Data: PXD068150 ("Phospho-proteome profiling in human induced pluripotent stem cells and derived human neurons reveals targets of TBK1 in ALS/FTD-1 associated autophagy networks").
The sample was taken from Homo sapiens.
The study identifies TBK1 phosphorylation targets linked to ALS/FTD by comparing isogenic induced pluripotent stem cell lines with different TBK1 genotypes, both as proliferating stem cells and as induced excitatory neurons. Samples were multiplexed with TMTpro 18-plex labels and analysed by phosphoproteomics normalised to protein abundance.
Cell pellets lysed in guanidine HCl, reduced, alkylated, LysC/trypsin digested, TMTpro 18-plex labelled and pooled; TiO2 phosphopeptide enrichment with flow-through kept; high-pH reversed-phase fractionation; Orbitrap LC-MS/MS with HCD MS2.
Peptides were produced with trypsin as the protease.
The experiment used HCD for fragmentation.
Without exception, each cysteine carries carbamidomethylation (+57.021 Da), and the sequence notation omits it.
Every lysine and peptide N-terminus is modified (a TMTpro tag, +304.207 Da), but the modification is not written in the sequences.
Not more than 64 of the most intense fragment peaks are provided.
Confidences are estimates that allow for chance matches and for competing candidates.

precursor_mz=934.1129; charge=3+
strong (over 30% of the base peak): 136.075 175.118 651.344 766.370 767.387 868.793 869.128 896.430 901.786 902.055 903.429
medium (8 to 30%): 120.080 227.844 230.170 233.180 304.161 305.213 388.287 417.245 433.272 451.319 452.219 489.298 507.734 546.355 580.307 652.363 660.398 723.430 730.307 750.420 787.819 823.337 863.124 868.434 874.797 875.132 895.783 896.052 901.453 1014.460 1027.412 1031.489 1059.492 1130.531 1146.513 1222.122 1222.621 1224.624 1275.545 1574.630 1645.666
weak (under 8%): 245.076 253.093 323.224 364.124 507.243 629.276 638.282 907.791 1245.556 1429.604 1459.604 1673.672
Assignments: imm Y (136.075), tag ion (305.213), b1 (433.272), y1 (451.319), b2 (546.355), b3 (660.398), y4 (723.430), b7++ (750.420), prec-H3PO4+++ (901.453), prec-H3PO4+++ isotope (901.786)
Putative IDs:
#1 QINYKEDS(ph)ES(ph)DGSQK | tentative
#2 QINY(ph)KEDSES(ph)DGSQK | doubtful
#3 QINY(ph)KEDS(ph)ESDGSQK | doubtful
Species: Homo sapiens
Measured neutral mass: 2799.317 Da